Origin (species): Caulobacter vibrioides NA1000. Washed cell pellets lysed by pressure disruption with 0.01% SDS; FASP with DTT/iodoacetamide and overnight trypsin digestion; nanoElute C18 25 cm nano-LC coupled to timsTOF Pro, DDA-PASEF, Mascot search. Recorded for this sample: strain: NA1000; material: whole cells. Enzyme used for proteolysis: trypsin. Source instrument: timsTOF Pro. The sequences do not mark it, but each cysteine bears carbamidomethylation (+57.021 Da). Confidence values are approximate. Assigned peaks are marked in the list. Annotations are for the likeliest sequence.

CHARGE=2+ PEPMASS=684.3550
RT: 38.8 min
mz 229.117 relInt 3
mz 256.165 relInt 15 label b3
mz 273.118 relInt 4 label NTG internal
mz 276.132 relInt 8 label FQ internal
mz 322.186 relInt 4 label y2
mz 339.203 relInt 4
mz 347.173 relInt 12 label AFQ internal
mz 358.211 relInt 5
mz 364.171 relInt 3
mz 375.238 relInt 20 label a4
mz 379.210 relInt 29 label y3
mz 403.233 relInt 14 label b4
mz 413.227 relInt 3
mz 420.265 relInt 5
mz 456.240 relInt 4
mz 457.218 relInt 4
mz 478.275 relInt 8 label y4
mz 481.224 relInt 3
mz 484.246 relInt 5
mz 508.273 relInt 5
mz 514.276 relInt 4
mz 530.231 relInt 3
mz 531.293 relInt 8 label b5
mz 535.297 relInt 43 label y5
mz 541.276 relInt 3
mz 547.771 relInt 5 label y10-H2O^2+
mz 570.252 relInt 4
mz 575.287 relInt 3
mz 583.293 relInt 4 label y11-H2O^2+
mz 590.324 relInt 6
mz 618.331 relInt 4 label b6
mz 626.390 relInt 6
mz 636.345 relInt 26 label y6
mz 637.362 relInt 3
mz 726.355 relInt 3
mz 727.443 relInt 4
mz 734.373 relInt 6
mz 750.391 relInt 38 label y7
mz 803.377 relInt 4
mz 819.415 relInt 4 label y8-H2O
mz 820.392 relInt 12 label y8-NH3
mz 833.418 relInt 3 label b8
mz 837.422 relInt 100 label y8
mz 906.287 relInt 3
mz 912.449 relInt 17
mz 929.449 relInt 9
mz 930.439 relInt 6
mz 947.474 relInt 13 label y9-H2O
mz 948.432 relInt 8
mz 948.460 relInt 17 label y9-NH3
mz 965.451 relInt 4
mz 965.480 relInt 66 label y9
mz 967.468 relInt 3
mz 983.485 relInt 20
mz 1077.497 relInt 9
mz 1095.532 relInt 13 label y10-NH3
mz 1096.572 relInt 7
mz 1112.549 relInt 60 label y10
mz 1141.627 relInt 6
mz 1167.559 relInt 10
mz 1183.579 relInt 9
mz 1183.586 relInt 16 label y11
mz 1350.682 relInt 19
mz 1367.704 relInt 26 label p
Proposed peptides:
#1 LAAFQSNTGVGFR: high, 99%
Mods: none; Formula: C61H94N18O18; Calculated monoisotopic mass: 1366.6993 Da; Bonds covered: 10 of 12; Cleavage: one end was not made by the enzyme